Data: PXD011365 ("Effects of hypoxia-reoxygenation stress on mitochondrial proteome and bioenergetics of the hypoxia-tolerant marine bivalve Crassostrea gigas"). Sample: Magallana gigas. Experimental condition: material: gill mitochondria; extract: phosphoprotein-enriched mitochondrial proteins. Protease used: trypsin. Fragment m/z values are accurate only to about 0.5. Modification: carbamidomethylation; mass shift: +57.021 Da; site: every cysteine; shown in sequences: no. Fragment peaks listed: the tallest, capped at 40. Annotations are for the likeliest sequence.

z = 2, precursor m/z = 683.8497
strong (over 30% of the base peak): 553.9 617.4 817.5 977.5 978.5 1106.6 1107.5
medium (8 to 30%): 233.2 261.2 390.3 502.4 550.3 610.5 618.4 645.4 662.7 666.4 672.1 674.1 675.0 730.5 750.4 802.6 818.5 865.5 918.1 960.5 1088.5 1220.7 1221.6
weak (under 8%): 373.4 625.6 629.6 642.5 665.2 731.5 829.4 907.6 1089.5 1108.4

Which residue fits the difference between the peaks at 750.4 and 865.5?
The two peaks differ by 115.1; this matches aspartate (D), residue mass 115.0.

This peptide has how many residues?
The peptide has 11 residues.

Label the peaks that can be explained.
373.4 (y(3)+); 502.4 (y(4)+); 617.4 (y(5)+); 730.5 (y(6)+); 817.5 (y(7)+); 977.5 (y(8)+); 1106.6 (y(9)+); 553.9 (y(9)++); 610.5 (y(10)++); 261.2 (b(2)+); 390.3 (b(3)+); 550.3 (b(4)+); 750.4 (b(6)+); 865.5 (b(7)+); 1220.7 (b(10)+); 960.5 (y(8)-NH3+); 1088.5 (y(9)-H2O+); 233.2 (a(2)+); 675.0 (parent-H2O++); 618.4 (y(5)+ isotope); 731.5 (y(6)+ isotope); 818.5 (y(7)+ isotope); 978.5 (y(8)+ isotope); 1221.6 (b(10)+ isotope)

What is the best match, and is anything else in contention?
{"FLECSLDELIK": "99%"}

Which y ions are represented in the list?
y3, y4, y5, y6, y7, y8, y9 and y10.

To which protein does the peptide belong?
Proteasome subunit alpha type (A0A8W8J9B0), residues 179 to 189; it is shared, with other genes numbering 3.

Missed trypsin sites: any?
None were missed.